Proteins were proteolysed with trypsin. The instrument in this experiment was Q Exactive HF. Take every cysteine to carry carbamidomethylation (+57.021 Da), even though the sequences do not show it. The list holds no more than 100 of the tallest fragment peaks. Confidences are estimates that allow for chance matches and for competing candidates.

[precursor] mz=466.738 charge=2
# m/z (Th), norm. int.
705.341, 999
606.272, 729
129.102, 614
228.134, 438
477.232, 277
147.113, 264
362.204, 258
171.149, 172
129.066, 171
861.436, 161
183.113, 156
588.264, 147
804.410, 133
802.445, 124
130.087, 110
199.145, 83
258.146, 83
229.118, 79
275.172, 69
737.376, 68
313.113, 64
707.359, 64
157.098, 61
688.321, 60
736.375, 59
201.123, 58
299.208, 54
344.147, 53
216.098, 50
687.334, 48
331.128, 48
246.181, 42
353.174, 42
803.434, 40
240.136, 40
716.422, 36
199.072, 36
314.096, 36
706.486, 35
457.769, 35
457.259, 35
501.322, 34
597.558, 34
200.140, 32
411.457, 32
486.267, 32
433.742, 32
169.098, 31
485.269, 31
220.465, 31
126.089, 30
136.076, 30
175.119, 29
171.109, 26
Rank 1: AGVVEDSQK
Assignment confidence: high
Modified residues: none
Calculated mass: 931.4611 Da
Share of listed intensity explained: 79%
Residues the ladder does not order: none
Peak labels: 129.066: b_2, 129.102: y_1-18, 130.087: y_1-17, 147.113: y_1, 157.098: internal GV, 171.149: internal VV-28, 199.145: internal VV, 200.140: a_3, 201.123: internal VE-28, 216.098: internal SQ, 228.134: b_3, 229.118: internal VE, 258.146: y_2-17, 275.172: y_2, 344.147: internal VED, 353.174: y_6^2+, 362.204: y_3, 477.232: y_4, 588.264: y_5-18, 606.272: y_5, 687.334: y_6-18, 688.321: y_6-17, 705.341: y_6, 804.410: y_7, 861.436: y_8